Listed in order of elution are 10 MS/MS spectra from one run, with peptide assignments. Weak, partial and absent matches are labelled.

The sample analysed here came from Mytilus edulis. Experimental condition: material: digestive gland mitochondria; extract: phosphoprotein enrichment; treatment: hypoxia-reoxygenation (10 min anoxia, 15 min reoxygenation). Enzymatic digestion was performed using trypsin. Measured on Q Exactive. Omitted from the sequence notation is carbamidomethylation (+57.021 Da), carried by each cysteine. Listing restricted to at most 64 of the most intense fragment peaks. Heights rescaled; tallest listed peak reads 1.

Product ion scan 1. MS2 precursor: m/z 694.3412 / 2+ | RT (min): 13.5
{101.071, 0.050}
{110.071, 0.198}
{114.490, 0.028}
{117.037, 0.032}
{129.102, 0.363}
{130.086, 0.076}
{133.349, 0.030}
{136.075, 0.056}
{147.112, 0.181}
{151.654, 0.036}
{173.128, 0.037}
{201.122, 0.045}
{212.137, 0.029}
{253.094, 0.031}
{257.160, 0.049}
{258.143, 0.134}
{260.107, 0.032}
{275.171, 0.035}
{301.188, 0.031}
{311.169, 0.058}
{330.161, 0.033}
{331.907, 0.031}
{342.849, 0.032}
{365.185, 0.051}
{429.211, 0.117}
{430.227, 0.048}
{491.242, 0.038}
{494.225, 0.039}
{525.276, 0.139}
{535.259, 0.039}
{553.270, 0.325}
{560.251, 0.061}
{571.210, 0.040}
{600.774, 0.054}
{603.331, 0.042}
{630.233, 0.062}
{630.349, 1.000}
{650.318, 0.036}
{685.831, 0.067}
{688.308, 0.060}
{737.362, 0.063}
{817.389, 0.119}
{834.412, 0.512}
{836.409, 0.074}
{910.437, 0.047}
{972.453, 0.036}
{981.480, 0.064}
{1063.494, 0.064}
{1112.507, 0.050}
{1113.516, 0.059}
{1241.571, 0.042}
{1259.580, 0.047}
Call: KAESHPPYAMQK selected as M+1
Confidence: 90%
Modified residues: none
Matched intensity: 61%
Cleavages seen: 6 of 11
Marked peaks:
834.412: y7
129.102: y1-H2O
553.270: b5
110.071: H immonium
147.112: y1
525.276: a5
258.143: y2-NH3
817.389: y7-NH3
429.211: int. PPYA
130.086: y1-NH3
981.480: b9
737.362: y6
560.251: int. PPYAM
688.308: int. PPYAMQ
1113.516: b10 iso1
311.169: b3-H2O
136.075: Y immonium
365.185: b7-H2O++
1112.507: b10
101.071: Q immonium
257.160: y2-H2O
910.437: b8
1241.571: y11-NH3
535.259: b5-H2O
491.242: b9++
650.318: b6
275.171: y2
260.107: int. MQ
301.188: a3

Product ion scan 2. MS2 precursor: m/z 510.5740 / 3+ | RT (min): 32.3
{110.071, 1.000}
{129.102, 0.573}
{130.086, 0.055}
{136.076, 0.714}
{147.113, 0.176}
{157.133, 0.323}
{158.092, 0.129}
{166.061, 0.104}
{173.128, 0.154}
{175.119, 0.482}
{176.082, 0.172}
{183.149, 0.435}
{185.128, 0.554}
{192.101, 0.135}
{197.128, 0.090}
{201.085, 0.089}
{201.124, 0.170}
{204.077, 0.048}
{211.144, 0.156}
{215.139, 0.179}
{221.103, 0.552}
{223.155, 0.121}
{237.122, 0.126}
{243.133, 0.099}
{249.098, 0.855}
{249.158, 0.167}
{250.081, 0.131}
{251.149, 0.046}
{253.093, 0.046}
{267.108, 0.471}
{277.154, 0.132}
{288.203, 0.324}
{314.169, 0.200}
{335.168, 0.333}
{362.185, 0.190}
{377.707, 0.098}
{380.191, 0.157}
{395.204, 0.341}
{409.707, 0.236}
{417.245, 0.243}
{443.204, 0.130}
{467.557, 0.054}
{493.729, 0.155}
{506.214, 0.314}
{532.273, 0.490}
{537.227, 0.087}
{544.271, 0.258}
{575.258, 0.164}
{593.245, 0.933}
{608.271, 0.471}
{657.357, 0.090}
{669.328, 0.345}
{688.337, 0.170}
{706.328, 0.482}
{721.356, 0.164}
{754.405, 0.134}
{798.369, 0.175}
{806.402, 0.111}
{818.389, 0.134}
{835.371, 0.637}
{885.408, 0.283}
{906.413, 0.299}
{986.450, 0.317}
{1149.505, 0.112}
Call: EHIYTSEHDELR selected as M+1
Confidence: 99%
Modified residues: none
Matched intensity: 46%
Cleavages seen: 10 of 11
Marked peaks:
110.071: H immonium
249.098: b2-H2O
136.076: Y immonium
532.273: y4
175.119: y1
267.108: b2
669.328: y5
335.168: y5++
288.203: y2
986.450: y8
885.408: y7
417.245: y3
362.185: b3-H2O
215.139: int. EL-CO
798.369: y6
249.158: int. IY-CO
575.258: y9++
380.191: b3
493.729: y8++
277.154: int. IY
443.204: y7++
158.092: y1-NH3
223.155: int. HI-CO
1149.505: y9
243.133: int. EL
251.149: int. HI
253.093: int. HD

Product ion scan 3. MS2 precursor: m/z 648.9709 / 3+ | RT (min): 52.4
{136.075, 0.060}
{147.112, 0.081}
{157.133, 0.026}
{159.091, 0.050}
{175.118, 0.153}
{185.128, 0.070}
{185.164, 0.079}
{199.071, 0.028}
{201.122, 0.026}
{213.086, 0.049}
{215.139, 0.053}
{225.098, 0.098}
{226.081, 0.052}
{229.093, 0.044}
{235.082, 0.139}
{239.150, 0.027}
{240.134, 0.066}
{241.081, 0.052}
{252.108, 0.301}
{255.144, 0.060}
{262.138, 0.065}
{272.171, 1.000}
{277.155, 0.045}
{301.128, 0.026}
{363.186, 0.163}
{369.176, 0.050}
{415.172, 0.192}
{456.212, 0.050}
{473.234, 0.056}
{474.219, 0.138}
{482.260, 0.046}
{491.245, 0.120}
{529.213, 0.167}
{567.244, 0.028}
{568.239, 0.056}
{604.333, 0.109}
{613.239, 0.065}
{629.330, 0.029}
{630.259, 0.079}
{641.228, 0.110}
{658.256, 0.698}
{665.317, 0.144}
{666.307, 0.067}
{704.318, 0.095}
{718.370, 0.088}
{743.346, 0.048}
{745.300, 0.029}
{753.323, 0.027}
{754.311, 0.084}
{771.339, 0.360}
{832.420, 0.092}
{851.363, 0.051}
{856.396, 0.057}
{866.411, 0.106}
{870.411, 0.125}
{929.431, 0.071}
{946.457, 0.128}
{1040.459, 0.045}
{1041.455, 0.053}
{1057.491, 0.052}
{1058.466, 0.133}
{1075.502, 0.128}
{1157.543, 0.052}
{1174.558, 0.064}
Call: NHYNEIVENNNLQTDK
Confidence: 75%
Marked peaks:
658.256: b5
771.339: b6
252.108: b2
415.172: b3
529.213: b4
363.186: y3
235.082: b2-NH3
474.219: y4-NH3
1058.466: y9-NH3
946.457: y8
1075.502: y9
870.411: b7
491.245: y4
641.228: b5-NH3
604.333: y5
832.420: y7
718.370: y6
754.311: b6-NH3
147.112: y1
630.259: a5
929.431: y8-NH3
262.138: y2
1174.558: y10
136.075: Y immonium
473.234: y4-H2O
1057.491: y9-H2O
1157.543: y10-NH3
743.346: a6
229.093: int. NN
753.323: b6-H2O
301.128: int. HY

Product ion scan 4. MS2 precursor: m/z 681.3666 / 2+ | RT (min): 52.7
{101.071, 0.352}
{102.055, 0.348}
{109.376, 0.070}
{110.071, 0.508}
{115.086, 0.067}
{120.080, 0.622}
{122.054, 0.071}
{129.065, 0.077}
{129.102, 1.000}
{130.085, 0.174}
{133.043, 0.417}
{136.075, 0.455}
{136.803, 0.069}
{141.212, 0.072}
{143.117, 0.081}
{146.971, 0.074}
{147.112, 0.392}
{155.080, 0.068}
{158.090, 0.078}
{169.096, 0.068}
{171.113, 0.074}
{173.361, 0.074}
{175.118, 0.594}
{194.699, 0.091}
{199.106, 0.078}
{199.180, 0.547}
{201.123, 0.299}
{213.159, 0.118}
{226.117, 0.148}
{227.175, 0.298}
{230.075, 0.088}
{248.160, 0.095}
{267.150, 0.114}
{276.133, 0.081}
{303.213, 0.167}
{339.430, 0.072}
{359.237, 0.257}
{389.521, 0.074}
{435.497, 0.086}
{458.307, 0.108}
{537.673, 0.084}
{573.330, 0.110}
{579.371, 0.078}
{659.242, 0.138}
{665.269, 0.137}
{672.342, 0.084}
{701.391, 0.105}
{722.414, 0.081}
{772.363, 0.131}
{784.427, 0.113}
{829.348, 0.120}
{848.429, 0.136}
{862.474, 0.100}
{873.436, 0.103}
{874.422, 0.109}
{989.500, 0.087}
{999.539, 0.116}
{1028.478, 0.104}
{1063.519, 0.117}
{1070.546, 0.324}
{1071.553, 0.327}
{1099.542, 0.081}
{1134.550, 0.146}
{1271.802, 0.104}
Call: LIASQM(+15.99)QDVAIR selected as M+1
Confidence: 99%
Modified residues: oxidation on M6
Matched intensity: 26%
Cleavages seen: 8 of 11
Marked peaks:
175.118: y1
199.180: a2
101.071: Q immonium
227.175: b2
359.237: y3
1134.550: y10
848.429: y7
1063.519: y9
784.427: y7-CH4SO
573.330: y5
458.307: y4
701.391: y6
672.342: prec-NH3++
158.090: y1-NH3

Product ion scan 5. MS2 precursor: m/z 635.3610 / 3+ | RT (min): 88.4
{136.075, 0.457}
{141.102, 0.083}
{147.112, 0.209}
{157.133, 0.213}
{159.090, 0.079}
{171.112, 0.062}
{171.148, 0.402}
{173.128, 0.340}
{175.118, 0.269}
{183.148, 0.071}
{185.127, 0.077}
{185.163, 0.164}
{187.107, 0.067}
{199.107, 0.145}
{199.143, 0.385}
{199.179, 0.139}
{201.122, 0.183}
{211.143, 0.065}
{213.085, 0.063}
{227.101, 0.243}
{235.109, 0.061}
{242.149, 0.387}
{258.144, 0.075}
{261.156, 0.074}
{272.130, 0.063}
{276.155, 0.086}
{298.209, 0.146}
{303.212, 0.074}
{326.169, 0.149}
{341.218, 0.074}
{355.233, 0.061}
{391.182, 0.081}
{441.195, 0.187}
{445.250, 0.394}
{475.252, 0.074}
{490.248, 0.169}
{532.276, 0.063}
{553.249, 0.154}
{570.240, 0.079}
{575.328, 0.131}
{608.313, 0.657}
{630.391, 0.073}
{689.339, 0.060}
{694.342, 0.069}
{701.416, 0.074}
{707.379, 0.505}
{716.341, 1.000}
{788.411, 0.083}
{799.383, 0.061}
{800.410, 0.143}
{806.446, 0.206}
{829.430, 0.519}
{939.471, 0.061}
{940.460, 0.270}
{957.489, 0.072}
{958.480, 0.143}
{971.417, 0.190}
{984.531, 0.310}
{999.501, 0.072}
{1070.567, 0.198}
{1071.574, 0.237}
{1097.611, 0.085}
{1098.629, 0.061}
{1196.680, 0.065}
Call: AILIQSDKDIVVYGVNR selected as M+1
Confidence: 99%
Modified residues: none
Matched intensity: 30%
Cleavages seen: 8 of 16
Marked peaks:
608.313: y5
707.379: y6
136.075: Y immonium
445.250: y4
984.531: b9
175.118: y1
157.133: a2
806.446: y7
298.209: b3
1097.611: b10
185.127: b2
1196.680: b11
272.130: y2-NH3
355.233: int. LIQ

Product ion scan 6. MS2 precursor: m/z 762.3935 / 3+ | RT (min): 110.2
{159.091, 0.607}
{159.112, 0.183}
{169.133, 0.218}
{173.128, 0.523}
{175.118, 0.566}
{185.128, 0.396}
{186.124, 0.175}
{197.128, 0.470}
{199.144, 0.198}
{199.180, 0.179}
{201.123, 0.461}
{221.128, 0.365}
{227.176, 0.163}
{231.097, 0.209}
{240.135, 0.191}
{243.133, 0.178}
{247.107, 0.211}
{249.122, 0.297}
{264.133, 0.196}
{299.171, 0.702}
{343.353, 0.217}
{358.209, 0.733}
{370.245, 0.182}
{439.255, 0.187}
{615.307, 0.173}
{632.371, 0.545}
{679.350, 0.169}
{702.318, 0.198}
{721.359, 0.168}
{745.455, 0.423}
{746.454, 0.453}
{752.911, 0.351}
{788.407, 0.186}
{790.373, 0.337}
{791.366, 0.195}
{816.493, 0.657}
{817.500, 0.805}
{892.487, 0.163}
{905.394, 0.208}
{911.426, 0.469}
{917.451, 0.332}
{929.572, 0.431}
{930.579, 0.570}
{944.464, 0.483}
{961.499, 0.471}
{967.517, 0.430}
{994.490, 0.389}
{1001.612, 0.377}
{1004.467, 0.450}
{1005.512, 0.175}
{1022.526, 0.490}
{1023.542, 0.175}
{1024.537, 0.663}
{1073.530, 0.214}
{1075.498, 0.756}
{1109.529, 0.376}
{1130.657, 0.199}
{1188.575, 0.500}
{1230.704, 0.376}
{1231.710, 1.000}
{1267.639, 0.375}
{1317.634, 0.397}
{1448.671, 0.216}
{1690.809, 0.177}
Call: LANVPVLEMEIAVDDENEKR selected as M+1
Confidence: 99%
Modified residues: none
Matched intensity: 23%
Cleavages seen: 11 of 19
Marked peaks:
1075.498: y9
299.171: b3
175.118: y1
1188.575: y10
1004.467: y8
967.517: b9
1317.634: y11
185.128: b2
790.373: y6
1448.671: y12
905.394: y7
439.255: int. PVLE
1690.809: y14

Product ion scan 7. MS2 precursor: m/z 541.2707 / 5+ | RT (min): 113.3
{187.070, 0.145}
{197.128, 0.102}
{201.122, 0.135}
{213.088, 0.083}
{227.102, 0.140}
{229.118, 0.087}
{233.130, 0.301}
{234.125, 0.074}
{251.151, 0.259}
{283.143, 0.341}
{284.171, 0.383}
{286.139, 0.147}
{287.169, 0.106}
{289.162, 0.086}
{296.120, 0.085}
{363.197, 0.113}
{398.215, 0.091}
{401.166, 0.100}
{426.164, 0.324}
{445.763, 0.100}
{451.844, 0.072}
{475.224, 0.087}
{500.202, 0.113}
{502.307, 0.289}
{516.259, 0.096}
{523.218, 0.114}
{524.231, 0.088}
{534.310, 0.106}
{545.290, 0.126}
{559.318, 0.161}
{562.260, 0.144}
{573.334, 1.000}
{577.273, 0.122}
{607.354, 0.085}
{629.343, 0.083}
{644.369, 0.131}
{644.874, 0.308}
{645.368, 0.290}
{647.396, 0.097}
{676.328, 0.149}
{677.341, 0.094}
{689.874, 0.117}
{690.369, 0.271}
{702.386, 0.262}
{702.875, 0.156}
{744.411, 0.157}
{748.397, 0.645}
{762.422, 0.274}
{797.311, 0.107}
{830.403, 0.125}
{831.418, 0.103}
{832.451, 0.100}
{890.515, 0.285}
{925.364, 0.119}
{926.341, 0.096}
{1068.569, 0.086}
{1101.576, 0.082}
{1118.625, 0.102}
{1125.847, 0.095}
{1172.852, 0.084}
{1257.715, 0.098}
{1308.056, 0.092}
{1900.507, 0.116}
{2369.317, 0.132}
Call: FYDPESGEIM(+15.99)IDGIDIKDLHLHK selected as M+1
Confidence: 99%
Modified residues: oxidation on M10
Matched intensity: 35%
Cleavages seen: 13 of 22
Marked peaks:
284.171: y2
283.143: a2
426.164: b3
644.874: y11++
502.307: y8++
890.515: y7
762.422: y6
702.386: y12++
744.411: y6-H2O
286.139: int. IDG
925.364: b8
523.218: b4
534.310: y4
1118.625: y9
401.166: int. DGID
832.451: y14++
445.763: y7++
647.396: y5
607.354: y10-H2O++

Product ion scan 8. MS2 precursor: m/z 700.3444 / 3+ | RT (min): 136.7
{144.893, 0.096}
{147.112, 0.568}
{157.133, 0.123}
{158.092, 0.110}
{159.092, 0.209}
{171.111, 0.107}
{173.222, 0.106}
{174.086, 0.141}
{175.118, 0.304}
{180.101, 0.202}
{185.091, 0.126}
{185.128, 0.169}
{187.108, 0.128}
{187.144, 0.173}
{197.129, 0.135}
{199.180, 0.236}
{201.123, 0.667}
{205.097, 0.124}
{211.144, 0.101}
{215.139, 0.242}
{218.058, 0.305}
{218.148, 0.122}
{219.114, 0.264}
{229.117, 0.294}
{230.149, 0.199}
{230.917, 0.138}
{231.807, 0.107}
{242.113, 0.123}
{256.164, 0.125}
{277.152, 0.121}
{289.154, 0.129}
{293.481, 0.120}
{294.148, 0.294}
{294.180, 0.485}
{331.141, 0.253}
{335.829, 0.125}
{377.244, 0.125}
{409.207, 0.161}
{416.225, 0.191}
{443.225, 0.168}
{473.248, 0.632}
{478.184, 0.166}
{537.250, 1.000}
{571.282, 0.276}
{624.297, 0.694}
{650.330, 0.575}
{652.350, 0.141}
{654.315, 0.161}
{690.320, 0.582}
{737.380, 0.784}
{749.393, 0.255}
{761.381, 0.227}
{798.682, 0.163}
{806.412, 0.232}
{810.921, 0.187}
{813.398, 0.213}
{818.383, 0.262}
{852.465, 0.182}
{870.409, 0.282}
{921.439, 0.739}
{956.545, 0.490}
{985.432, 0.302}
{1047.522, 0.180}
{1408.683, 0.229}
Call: CGIM(+15.99)VLDEADKLLSQDFK selected as M+1
Confidence: 99%
Modified residues: oxidation on M4
Matched intensity: 28%
Cleavages seen: 10 of 17
Marked peaks:
737.380: y6
624.297: y5
690.320: b6
147.112: y1
294.180: y2
218.058: b2
331.141: b3
1408.683: y12
761.381: y13++
810.921: y14++
478.184: b4
409.207: y3
277.152: y2-NH3

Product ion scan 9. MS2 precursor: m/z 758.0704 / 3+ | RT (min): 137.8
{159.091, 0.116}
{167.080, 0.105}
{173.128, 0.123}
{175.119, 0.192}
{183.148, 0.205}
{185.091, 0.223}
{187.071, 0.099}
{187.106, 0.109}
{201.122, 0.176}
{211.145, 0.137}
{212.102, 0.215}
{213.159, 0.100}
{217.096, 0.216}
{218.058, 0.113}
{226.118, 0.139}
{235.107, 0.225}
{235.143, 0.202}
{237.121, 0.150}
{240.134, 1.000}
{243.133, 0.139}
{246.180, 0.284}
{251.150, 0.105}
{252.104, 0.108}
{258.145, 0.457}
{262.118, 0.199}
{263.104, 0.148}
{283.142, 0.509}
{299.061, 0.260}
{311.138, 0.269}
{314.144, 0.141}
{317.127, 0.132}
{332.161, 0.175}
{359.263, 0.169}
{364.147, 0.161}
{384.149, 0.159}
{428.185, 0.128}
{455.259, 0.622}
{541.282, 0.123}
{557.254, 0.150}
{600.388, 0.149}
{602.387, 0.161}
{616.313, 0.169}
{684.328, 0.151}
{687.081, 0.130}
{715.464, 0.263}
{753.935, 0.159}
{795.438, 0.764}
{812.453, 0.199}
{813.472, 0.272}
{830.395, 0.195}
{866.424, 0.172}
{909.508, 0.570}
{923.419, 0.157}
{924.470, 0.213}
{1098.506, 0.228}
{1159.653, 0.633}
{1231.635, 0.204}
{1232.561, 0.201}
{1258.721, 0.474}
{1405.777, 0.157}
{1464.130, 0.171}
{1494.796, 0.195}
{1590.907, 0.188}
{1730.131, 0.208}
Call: GTVYFNPSFVDETVLKDLVK selected as M+1
Confidence: 90%
Modified residues: none
Matched intensity: 31%
Cleavages seen: 9 of 19
Marked peaks:
240.134: b3-H2O
795.438: y14++
1159.653: y10
1258.721: y11
258.145: b3
246.180: y2
715.464: y6
332.161: int. PSF
359.263: y3
602.387: y5
1405.777: y12

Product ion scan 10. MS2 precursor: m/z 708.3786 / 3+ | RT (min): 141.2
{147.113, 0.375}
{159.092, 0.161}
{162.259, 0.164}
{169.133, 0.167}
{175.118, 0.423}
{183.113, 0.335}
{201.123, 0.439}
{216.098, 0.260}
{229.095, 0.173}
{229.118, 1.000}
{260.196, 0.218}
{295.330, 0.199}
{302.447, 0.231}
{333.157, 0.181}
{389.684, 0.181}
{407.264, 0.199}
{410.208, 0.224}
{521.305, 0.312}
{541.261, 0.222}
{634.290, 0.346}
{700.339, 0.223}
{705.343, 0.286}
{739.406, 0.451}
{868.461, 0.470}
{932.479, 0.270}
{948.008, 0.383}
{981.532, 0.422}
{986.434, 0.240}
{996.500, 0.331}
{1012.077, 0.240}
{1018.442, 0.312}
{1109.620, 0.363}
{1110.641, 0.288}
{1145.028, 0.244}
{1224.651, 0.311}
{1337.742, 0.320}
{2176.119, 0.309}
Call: IDTNGNGLLDKLEFANFLK selected as M+1
Confidence: 60%
Other candidates: IDTN(+0.98)GNGLLDKLEFANFLK (confidence 25%); IDTNGN(+0.98)GLLDKLEFANFLK (confidence 15%)
The extra dalton could be deamidation or an isotope peak.
Marked peaks for the leading candidate:
229.118: b2
868.461: y7
739.406: y6
201.123: a2
981.532: y8
147.113: y1
1109.620: y9
996.500: y18-NH3++
1337.742: y11
521.305: y4
1224.651: y10
216.098: int. TN
260.196: y2
407.264: y3
333.157: int. FAN
229.095: int. GNG